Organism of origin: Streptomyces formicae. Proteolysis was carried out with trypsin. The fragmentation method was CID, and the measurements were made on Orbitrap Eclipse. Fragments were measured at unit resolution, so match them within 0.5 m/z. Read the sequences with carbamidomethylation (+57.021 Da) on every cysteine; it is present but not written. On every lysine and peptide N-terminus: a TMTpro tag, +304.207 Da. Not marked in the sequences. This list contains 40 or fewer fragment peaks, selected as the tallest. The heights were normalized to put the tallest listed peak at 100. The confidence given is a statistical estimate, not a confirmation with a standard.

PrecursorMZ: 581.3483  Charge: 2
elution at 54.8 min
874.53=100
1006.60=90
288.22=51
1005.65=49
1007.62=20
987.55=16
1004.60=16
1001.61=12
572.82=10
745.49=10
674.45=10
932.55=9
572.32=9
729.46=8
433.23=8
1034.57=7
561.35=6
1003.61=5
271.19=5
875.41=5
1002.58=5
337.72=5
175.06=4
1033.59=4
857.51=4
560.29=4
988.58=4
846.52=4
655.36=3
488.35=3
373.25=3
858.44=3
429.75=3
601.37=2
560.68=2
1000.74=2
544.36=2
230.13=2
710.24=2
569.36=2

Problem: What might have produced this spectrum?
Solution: QQLAELR
Assignment confidence: confident, 99%

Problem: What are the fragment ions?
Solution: 175.06 is y1, 271.19 is y2-NH3, 288.22 is y2, 433.23 is b1, 488.35 is y4, 544.36 is b2-NH3, 561.35 is b2, 572.32 is parent-H2O²⁺, 601.37 is y5, 674.45 is b3, 729.46 is y6, 745.49 is b4, 846.52 is a5, 857.51 is b5-NH3, 858.44 is b5-NH3 M+1, 874.53 is b5, 875.41 is b5 M+1, 987.55 is b6, 988.58 is b6 M+1